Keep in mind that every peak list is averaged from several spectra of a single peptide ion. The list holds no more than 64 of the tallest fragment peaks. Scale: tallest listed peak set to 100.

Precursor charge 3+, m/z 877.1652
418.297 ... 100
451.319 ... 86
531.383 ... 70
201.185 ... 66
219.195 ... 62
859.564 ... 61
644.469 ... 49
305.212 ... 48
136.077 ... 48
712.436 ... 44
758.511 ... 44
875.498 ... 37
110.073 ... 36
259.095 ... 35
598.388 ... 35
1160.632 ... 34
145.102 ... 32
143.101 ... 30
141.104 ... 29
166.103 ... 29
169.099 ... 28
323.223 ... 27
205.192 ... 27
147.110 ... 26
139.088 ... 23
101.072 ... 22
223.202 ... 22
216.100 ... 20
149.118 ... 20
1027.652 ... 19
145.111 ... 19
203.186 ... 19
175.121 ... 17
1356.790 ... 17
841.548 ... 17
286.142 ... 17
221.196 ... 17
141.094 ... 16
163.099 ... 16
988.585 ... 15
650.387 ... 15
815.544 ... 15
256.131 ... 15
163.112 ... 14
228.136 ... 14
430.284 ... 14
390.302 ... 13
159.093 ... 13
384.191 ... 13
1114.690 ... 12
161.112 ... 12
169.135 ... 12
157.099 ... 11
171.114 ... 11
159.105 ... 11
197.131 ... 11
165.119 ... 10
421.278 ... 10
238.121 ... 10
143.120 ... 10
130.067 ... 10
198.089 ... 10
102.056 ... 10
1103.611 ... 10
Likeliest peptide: (+304.21)-ILINTPASQGGIGDLYNFK(+304.21)
Confidence in the match: 0.99
Also possible: none in contention
Molecular formula: C106[13C]14H193N29[15N]2O34 | Calculated mass: 2628.4737 Da | Bond coverage: 15 of 18 | Source protein: Bifunctional aldehyde-alcohol dehydrogenase AdhE (adhE, P0A9Q7) | Residues: 394-412 | Organism: Escherichia coli
Matched peaks:
ion	m/z
y1	451.319
y2	598.388
y3	712.436
y4	875.498
y5	988.585
y6	1103.611
y7	1160.632
b1	418.297
b2	531.383
b3	644.469
b4	758.511
b5	859.564
b7	1027.652
b8	1114.690
b11	1356.790
b5-18	841.548
a1	390.302
internal PA-28	141.104
internal GI-28	143.120
internal PA	169.099
internal GI	171.114
internal NT-18	198.089
internal NT	216.100
internal IN	228.136
internal PAS-18	238.121
internal PAS	256.131
internal IGD	286.142
internal NTPA	384.191
immonium Q	101.072
immonium Y	136.077
cleaved tag	305.212

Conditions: In terms of species, the sample is from Escherichia coli. The method of fragmentation was HCD.